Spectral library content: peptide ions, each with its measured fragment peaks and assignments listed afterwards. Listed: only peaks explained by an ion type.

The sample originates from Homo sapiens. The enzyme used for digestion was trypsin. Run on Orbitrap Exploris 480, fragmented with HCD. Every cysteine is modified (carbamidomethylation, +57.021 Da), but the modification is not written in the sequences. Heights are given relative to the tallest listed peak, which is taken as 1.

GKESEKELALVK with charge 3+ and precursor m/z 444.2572
ion at 129.1022, 1.00 (y1-H2O);
ion at 130.0863, 0.26 (y1-NH3);
ion at 147.1128, 0.35 (y1);
ion at 169.0972, 0.08 (b2-NH3);
ion at 186.1230, 0.14 (b2);
ion at 246.1812, 0.12 (y2);
ion at 315.1696, 0.05 (b3);
ion at 430.3047, 0.08 (y4);
ion at 486.7525, 0.05 (b9^2);
ion at 543.3889, 0.08 (y5);
ion at 564.3200, 0.06 (y10-H2O^2);
ion at 564.8230, 0.07 (y10-H2O^2 isotope);
ion at 573.3334, 0.05 (y10^2);
ion at 672.4298, 0.08 (y6)
Reliability: 99%

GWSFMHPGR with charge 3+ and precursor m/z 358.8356
ion at 120.0809, 0.96 (immonium F);
ion at 159.0927, 0.13 (immonium W);
ion at 175.1192, 0.32 (y1);
ion at 216.1133, 0.55 (a2);
ion at 233.6291, 0.34 (y4^2);
ion at 244.1066, 0.17 (b2);
ion at 329.1930, 1.00 (y3);
ion at 416.1991, 0.12 (y7^2);
ion at 466.2535, 0.37 (y4);
ion at 597.2941, 0.25 (y5)
Reliability: 99%

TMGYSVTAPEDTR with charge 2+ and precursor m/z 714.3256
ion at 136.0758, 1.00 (immonium Y);
ion at 175.1187, 0.64 (y1);
ion at 276.1673, 0.83 (y2);
ion at 290.1152, 0.60 (b3);
ion at 617.2988, 0.60 (y5);
ion at 688.3203, 0.47 (y6);
ion at 789.3752, 0.86 (y7);
ion at 888.4456, 0.60 (y8);
ion at 975.4819, 0.72 (y9)
Reliability: 99%

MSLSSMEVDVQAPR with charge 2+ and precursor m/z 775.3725
ion at 173.1281, 0.16 (int SL-CO);
ion at 175.1190, 0.28 (y1);
ion at 191.0857, 0.32 (a2);
ion at 201.0701, 0.24 (b2-H2O);
ion at 201.1240, 0.31 (int SL);
ion at 219.0801, 0.37 (b2);
ion at 270.1454, 0.13 (int SLS-H2O);
ion at 272.1711, 0.26 (y2);
ion at 288.1552, 0.14 (int SLS);
ion at 314.1509, 0.43 (b3-H2O);
ion at 343.2102, 0.26 (y3);
ion at 471.2611, 0.19 (y4);
ion at 488.2159, 0.14 (b5-H2O);
ion at 570.3340, 0.52 (y5);
ion at 685.3611, 0.57 (y6);
ion at 784.4338, 0.65 (y7);
ion at 913.4719, 0.79 (y8);
ion at 1044.5017, 0.54 (y9);
ion at 1131.5508, 0.68 (y10);
ion at 1218.5847, 1.00 (y11)
Reliability: 99%